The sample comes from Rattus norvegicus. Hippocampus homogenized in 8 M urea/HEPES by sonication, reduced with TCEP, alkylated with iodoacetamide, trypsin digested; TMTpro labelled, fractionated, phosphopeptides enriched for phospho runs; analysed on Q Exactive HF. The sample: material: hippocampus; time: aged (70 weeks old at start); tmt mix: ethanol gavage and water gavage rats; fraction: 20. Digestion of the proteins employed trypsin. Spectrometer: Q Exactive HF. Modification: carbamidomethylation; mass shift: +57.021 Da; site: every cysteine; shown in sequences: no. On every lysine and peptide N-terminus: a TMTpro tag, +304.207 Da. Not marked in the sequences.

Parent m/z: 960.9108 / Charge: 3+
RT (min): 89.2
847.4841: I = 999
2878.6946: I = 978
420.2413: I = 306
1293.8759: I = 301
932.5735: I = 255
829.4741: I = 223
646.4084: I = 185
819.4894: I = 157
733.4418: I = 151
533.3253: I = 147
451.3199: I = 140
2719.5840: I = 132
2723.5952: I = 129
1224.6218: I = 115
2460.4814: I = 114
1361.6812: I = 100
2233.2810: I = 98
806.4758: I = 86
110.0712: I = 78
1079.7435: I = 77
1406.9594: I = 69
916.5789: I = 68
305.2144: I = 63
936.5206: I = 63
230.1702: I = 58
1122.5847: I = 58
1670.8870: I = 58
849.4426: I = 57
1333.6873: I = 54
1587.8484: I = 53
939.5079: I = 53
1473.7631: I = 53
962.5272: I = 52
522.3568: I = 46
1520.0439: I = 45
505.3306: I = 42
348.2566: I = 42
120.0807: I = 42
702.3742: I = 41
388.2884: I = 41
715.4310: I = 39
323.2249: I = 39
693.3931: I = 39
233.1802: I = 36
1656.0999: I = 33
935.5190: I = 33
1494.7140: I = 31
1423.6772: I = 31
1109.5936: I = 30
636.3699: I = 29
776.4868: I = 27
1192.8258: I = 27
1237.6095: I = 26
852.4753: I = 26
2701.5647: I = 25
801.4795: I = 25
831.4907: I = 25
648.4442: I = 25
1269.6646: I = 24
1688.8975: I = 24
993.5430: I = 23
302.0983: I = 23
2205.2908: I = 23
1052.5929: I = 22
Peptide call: DPNAFLFDHLLTLKPVK [0.99]
PTMs: only the fixed ones | Formula: C118[13C]21H221N25[15N]6O33 | Calculated monoisotopic mass: 2879.7095 Da | Cleavages seen: 12 of 16 | Protein match: Eukaryotic translation initiation factor 3 subunit M (Eif3m, A6HNV6) | Protein's organism: Rattus norvegicus | Neutral mass: 2879.711 Da
Peak labels:
110.0712: immonium H
120.0807: immonium F
305.2144: whole tag
420.2413: b1
451.3199: y1
702.3742: b4
849.4426: b5
962.5272: b6
1079.7435: y4
1109.5936: b7
1192.8258: y5
1224.6218: b8
1293.8759: y6
1333.6873: a9
1361.6812: b9
1406.9594: y7
1520.0439: y8
1587.8484: b11
1670.8870: b12-18
1688.8975: b12
Probable co-eluting peptide: SIMGLEGEDEGAISMLSDNTAK (3+, m/z 959.49): b2 505.3306, y2 522.3568, b3 636.3699, b4 693.3931, b5 806.4758, y5 852.4753, b6 935.5190, y6 939.5079, y7 1052.5929